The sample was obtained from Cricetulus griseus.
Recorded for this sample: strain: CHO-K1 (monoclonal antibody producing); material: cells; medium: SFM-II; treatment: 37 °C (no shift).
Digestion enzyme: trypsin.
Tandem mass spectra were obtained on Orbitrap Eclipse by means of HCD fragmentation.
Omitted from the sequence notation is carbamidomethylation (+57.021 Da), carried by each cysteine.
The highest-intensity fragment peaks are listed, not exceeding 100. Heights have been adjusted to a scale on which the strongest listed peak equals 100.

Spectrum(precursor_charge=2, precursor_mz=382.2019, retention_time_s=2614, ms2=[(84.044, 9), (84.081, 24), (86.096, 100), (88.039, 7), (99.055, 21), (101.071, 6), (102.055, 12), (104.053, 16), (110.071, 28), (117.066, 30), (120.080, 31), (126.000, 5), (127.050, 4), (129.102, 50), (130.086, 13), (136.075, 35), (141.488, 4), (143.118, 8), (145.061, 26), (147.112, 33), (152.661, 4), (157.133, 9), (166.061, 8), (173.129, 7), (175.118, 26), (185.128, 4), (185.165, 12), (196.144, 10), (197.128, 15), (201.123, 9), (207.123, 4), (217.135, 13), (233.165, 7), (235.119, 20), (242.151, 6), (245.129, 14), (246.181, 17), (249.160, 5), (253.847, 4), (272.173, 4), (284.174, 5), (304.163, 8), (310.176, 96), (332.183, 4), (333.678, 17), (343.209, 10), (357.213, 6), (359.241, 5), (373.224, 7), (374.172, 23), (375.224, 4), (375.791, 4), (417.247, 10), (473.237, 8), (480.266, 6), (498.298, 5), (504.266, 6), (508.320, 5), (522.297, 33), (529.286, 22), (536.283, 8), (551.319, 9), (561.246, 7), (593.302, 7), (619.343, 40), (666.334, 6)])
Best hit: GSPFEVK
Certainty: confident, 98%
Mods: none
Molecular formula: C35H54N8O11
Error: -2.6 ppm
Share of listed intensity explained: 45%
Cleavages seen: 5 of 6
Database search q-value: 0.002
Measured neutral mass: 762.389 Da
Residues the ladder does not order: G1-S2
What each peak is: 310.176 y5^2 | 129.102 y1-H2O | 619.343 y5 | 522.297 y4 | 147.112 y1 | 120.080 immonium F | 117.066 a2 | 145.061 b2 | 84.081 immonium K-NH3 | 374.172 internal-PFE | 246.181 y2 | 130.086 y1-NH3 | 102.055 immonium E | 84.044 immonium E-H2O | 473.237 internal-PFEV | 357.213 y3-H2O | 127.050 b2-H2O | 375.224 y3